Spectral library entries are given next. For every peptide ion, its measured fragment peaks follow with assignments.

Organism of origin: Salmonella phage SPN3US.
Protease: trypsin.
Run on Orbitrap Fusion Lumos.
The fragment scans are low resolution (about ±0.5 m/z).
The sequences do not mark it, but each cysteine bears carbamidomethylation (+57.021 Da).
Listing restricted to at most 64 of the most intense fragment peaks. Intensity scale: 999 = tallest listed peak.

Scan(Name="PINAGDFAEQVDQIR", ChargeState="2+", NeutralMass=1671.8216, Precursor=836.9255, ions={530.28: 999, 886.43: 736, 120.11: (724, "imm F"), 757.38: 706, 325.20: (686, "b3"), 957.35: 631, 175.14: (627, "y1"), 183.12: (618, "a2"), 629.36: 583, 284.10: 493, 568.26: (444, "b6"), 288.24: (422, "y2"), 786.35: (410, "b8"), 511.21: 402, 213.20: 401, 243.11: 401, 359.16: 389, 887.43: (369, "y7"), 211.15: (316, "b2"), 355.25: 289, 416.25: (285, "y3"), 593.43: 284, 531.32: (282, "y4"), 226.17: 281, 828.39: 279, 758.35: 277, 958.38: 274, 830.79: 271, 231.18: 270, 821.31: 269, 787.41: (266, "b8 isotope"), 1104.47: 264, 199.18: 260, 714.44: 257, 304.17: 254, 377.19: 254, 244.11: 253, 101.09: 252, 396.22: (251, "b4"), 630.32: (245, "y5"), 827.68: 242, 795.46: 239, 1276.50: 233, 544.37: 232, 129.22: 231, 228.12: 229, 341.14: 224, 186.09: 223, 920.48: 223, 930.31: 220, 512.30: 217, 524.26: 216, 445.23: 213, 621.30: 210, 690.23: 207, 383.21: 204, 217.16: 201, 981.05: 201, 569.26: (200, "b6 isotope"), 136.18: 199, 708.36: 199, 589.43: 199, 869.42: (197, "y7-18"), 1105.41: 197})
Posterior probability: 90%